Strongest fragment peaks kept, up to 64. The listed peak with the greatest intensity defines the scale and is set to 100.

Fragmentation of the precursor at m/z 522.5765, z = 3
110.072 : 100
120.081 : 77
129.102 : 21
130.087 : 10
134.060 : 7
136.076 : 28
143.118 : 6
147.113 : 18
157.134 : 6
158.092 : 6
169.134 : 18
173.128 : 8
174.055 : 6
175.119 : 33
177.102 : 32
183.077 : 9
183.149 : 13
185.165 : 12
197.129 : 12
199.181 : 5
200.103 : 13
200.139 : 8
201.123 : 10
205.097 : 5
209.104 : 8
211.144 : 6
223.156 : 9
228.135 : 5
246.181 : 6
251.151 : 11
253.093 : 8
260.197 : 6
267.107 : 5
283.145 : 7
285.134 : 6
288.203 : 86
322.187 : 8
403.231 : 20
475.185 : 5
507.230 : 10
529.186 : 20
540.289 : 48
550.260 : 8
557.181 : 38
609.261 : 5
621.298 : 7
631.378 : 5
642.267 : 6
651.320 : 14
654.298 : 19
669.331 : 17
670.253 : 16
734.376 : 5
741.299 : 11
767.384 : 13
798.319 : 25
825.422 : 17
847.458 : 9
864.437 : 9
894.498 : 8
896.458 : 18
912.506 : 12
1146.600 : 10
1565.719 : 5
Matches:
1) C(pyrocam)EFHLAGVEHDIR (moderate)
Measured neutral mass: 1564.708 Da
Matched peaks: imm H = 110.072 | imm F = 120.081 | y1-NH3 = 158.092 | y1 = 175.119 | int(HL-CO) = 223.156 | int(AGV) = 228.135 | int(HL) = 251.151 | int(HD) = 253.093 | int(EH) = 267.107 | int(FH) = 285.134 | y2 = 288.203 | int(HLA) = 322.187 | y3 = 403.231 | a4 = 529.186 | y4 = 540.289 | b4 = 557.181 | y5-H2O = 651.320 | y5 = 669.331 | b6 = 741.299 | b7 = 798.319 | y7 = 825.422 | y8 = 896.458 | y10 = 1146.600 | p = 1565.719

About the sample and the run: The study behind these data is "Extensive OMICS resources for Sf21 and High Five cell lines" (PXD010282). The study covers Spodoptera frugiperda and Trichoplusia ni. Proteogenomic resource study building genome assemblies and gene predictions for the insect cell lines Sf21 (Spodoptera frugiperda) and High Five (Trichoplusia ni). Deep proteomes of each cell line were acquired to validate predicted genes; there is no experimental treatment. Recorded for this sample: strain: Sf21; material: cells; extract: tryptic peptides, high pH reversed-phase prefractionated; method: MaxQuant Andromeda peak list, HCD FTMS. Proteins were cut into peptides with trypsin. Note that fragments of known charge are reported as if singly charged.